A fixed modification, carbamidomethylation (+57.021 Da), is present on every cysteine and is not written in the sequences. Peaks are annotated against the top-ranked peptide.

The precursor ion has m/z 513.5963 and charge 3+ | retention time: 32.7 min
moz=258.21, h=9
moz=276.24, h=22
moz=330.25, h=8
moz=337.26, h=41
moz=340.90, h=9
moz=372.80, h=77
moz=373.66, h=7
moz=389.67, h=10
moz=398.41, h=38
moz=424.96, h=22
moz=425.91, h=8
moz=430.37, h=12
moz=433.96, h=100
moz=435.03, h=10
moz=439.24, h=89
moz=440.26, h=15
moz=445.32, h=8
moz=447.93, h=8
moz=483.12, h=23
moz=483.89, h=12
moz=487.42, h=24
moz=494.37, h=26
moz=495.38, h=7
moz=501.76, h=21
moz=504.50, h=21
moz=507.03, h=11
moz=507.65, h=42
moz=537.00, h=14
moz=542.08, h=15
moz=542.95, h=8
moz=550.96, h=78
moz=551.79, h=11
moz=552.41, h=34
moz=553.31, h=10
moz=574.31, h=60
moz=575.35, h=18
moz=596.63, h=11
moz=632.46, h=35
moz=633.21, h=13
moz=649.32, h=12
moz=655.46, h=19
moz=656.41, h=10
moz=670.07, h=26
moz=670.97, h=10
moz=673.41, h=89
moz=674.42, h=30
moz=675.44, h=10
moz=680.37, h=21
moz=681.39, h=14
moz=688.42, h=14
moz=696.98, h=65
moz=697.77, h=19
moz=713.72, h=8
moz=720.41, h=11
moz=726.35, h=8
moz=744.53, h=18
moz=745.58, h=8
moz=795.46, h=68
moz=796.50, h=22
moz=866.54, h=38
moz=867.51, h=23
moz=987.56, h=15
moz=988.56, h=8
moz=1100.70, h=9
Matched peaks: 258.21 is y2-H2O | 276.24 is y2 | 330.25 is b3-H2O | 337.26 is b6(2+) | 340.90 is y5(2+) | 372.80 is b7(2+) | 398.41 is y6(2+) | 424.96 is y7-H2O(2+) | 430.37 is b8(2+) | 433.96 is y7(2+) | 439.24 is y3 | 440.26 is y3 iso1 | 445.32 is b4 | 494.37 is b9(2+) | 507.65 is p-H2O(3+) | 542.08 is b10-H2O(2+) | 550.96 is b10(2+) | 552.41 is y4 | 553.31 is y4 iso1 | 574.31 is b5 | 575.35 is b5 iso1 | 596.63 is y10(2+) | 632.46 is b11(2+) | 670.07 is y11(2+) | 673.41 is b6 | 674.42 is b6 iso1 | 680.37 is y5 | 696.98 is b12(2+) | 713.72 is y12(2+) | 726.35 is b7-H2O | 744.53 is b7 | 745.58 is b7 iso1 | 795.46 is y6 | 796.50 is y6 iso1 | 866.54 is y7 | 867.51 is y7 iso1 | 987.56 is b9 | 988.56 is b9 iso1 | 1100.70 is b10
Top hit: LSFPEVADQLYEK (confidence 0.99)
Mods: none
Formula: C71H107N15O23
Error: +0.4 ppm
Intensity explained: 79%
Bonds covered: 12 of 12
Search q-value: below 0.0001
Source protein: Pyruvate:ferredoxin oxidoreductase (nifJ, A0AAC9W427)
Protein positions: 1146-1158
Species: Eubacterium limosum
Precursor neutral mass: 1537.767 Da
Order not shown by the fragments: none

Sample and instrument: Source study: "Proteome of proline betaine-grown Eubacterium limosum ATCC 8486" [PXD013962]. Taxonomy: Eubacterium limosum. For digestion, trypsin was used. Which instrument? Orbitrap Fusion. The fragment scans are low resolution (about ±0.5 m/z).